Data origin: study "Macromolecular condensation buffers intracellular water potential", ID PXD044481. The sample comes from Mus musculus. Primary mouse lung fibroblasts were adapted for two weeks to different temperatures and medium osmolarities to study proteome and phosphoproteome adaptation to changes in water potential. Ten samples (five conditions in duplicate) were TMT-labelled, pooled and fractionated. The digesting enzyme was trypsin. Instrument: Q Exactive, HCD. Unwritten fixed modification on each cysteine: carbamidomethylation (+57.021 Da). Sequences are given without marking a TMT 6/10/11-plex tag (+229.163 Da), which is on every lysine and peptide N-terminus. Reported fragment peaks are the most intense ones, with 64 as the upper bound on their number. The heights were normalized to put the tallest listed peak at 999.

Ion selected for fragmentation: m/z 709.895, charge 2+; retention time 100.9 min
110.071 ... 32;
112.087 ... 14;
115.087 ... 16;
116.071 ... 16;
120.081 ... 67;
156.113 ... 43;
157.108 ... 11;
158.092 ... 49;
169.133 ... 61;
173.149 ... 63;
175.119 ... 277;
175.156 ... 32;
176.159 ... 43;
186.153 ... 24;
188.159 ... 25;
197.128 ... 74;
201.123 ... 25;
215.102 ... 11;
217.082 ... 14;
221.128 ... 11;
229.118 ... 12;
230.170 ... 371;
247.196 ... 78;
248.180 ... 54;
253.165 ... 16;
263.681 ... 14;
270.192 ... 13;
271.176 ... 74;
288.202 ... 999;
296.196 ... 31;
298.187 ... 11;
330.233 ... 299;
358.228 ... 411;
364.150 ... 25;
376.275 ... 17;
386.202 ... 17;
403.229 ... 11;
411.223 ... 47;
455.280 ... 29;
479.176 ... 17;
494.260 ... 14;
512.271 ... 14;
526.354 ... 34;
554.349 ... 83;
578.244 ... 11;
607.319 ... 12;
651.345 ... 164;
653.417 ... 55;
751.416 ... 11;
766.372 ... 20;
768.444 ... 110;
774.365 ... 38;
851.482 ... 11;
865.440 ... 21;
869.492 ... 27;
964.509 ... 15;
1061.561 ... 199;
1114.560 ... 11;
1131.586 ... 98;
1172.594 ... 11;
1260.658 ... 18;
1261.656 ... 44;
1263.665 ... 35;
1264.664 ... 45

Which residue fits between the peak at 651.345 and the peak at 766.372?
A gap of 115.027 fits aspartate (D), residue mass 115.027.

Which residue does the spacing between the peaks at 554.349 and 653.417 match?
Between the peaks lies a gap of 99.068, matching valine (V), for which the residue mass is 99.068.

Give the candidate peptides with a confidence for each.
QPVVDTFDIR
Probability: 0.99
Alternative assignments: -

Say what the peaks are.
175.119 y1; 288.202 y2; 403.229 y3; 651.345 y5; 766.372 y6; 865.440 y7; 964.509 y8; 1061.561 y9; 358.228 b1; 455.280 b2; 554.349 b3; 653.417 b4; 768.444 b5; 869.492 b6; 1131.586 b8; 157.108 y1-H2O; 158.092 y1-NH3; 270.192 y2-H2O; 271.176 y2-NH3; 386.202 y3-NH3; 751.416 b5-NH3; 851.482 b6-H2O; 1114.560 b8-NH3; 330.233 a1; 526.354 a3; 169.133 internal PV-CO; 197.128 internal PV; 201.123 internal DI-CO; 215.102 internal VD; 217.082 internal DT; 229.118 internal DI; 296.196 internal PVV; 364.150 internal DTF; 411.223 internal PVVD; 479.176 internal DTFD; 512.271 internal PVVDT; 112.087 Imm-R-NH3; 120.081 Imm-F; 230.170 intact tag

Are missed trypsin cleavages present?
Missed cleavages: none.